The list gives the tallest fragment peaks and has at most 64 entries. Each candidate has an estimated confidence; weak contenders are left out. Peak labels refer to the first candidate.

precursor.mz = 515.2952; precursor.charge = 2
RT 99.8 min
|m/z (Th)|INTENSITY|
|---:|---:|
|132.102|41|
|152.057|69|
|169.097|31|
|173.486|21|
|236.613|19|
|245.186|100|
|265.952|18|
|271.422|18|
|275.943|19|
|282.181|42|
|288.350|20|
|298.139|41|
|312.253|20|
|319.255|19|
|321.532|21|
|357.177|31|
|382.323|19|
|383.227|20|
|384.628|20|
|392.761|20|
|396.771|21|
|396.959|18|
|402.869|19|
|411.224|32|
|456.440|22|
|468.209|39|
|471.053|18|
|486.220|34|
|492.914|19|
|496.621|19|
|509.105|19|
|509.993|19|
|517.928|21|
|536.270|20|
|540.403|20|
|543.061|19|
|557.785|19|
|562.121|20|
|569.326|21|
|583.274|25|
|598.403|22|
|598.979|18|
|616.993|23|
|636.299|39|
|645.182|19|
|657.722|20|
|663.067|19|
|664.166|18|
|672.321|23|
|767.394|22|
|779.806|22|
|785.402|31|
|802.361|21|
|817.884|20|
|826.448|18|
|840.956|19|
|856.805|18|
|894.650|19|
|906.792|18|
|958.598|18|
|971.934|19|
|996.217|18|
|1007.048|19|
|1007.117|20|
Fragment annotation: 132.102 -> y1 +L, 245.186 -> y2 +I, 672.321 -> b7, 785.402 -> b8 +I, 298.139 -> b3-H2O, 486.220 -> b5-H2O, 583.274 -> b6-H2O, 767.394 -> b8-H2O, 282.181 -> PAI internal, 357.177 -> STPA internal, 383.227 -> TPAI internal
Proposed peptide: ESVSTPAIIL
Confidence: 90%
Chemical formula: C46H80N10O16
Calculated mass: 1028.5754 Da
Mass error: +0.5 ppm
Protein match: mannose-1-phosphate guanylyltransferase (CHLRE_16g672800v5, A8J3F9)
Organism: Chlamydomonas reinhardtii
Order not fixed by the main ion series: E1-A7

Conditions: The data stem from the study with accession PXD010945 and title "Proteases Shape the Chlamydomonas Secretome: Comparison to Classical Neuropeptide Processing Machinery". Source species: Chlamydomonas reinhardtii. Soluble mating secretome separated by SDS-PAGE, gel slices in-gel digested with trypsin; nanoUPLC C18 reversed-phase, 3-35% acetonitrile gradient, Orbitrap Fusion DDA; Mascot search. Sample details: material: soluble secretome of mating gametes; extract: SDS-PAGE gel slice, tryptic digest. Protein digestion was performed with trypsin. Recorded on Orbitrap Fusion.